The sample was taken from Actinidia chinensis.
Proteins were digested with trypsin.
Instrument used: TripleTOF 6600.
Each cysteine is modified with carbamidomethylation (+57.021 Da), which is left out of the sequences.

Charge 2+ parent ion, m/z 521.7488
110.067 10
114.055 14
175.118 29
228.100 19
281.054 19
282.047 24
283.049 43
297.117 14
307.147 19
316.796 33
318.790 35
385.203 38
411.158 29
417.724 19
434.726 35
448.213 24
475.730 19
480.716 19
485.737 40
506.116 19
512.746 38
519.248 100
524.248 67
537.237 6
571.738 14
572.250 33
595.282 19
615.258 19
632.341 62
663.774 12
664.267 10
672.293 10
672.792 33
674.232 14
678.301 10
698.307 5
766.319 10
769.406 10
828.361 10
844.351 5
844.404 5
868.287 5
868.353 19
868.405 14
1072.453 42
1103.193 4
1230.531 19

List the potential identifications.
TGDHLATGDR 99%

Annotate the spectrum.
- y1, 175.118
- y7++, 385.203
- b4, 411.158
- y4, 448.213
- p-H2O++, 512.746
- y5, 519.248
- b5, 524.248
- b6, 595.282
- y6, 632.341
- y7, 769.406

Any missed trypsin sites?
No site was missed.

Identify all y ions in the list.
y1, y4, y5, y6 and y7.

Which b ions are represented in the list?
b4, b5 and b6.